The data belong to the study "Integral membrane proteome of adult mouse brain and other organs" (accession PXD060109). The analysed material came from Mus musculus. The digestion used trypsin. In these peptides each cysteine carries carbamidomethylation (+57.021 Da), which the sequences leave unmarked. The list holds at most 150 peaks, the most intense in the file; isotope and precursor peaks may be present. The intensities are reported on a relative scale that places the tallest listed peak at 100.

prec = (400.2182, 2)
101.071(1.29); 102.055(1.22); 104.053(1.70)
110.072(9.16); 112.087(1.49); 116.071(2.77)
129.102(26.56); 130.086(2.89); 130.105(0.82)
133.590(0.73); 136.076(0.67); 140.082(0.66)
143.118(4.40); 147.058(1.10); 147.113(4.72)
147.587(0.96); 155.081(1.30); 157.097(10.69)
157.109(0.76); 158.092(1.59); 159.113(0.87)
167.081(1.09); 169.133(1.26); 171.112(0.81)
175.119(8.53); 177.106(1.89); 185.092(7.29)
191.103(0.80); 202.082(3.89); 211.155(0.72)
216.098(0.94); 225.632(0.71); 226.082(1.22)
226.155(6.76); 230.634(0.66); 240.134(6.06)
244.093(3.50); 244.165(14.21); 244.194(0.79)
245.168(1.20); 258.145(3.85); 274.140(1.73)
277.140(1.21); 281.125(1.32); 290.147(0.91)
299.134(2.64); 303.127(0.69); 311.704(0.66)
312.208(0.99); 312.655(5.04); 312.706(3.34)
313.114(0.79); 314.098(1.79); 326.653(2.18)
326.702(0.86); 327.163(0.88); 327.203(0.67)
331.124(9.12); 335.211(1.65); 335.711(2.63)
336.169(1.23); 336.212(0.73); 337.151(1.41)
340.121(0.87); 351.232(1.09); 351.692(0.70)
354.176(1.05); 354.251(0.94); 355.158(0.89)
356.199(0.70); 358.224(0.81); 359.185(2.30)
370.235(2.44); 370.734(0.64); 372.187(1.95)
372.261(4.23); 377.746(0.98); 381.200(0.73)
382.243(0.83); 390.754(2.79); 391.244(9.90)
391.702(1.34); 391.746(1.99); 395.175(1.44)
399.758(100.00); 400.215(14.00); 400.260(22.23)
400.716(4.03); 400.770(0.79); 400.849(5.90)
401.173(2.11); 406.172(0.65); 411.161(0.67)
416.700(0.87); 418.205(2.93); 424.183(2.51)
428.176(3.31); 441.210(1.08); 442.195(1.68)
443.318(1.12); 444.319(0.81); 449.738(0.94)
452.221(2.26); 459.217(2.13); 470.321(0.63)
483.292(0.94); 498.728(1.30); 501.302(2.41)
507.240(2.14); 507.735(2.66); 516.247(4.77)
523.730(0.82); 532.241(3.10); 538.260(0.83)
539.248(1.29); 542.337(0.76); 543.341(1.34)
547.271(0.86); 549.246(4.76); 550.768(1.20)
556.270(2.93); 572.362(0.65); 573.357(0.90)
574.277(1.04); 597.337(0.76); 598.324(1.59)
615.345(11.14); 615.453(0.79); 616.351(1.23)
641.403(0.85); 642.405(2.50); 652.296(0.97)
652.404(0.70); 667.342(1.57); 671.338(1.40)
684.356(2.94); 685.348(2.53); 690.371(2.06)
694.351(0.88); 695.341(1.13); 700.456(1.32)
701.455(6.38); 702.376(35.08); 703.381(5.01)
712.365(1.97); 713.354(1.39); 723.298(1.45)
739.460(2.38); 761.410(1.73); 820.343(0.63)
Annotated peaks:
102.06 → imm E
129.10 → y1-H2O
130.09 → y1-NH3
130.11 → y1-H2O isotope
147.11 → y1
157.10 → a2
167.08 → b2-H2O
185.09 → b2
226.16 → y2-H2O
244.17 → y2
245.17 → y2 isotope
281.13 → b3-H2O
299.13 → b3
313.11 → int(SNE-H2O)
327.16 → b6(2+)
331.12 → int(SNE)
351.69 → y6(2+)
354.18 → int(NEK-H2O)
354.25 → y3-H2O
372.19 → int(NEK)
372.26 → y3
391.70 → precursor-NH3(2+)
428.18 → b4
459.22 → int(SNEK)
483.29 → y4-H2O
501.30 → y4
538.26 → b5-H2O
539.25 → b5-NH3
556.27 → b5
597.34 → y5-H2O
598.32 → y5-NH3
615.35 → y5
616.35 → y5 isotope
685.35 → y6-NH3
702.38 → y6
703.38 → y6 isotope
Peptide: PSNEKPK, probability 0.99
PTMs: none; Molecular formula: C34H58N10O12; Precursor error: -2.1 ppm; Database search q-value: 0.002; Protein: Protein ERGIC-53 (Lman1, Q9D0F3); Protein's organism: Mus musculus; Specificity: one end was not made by the enzyme; Order taken from the database: none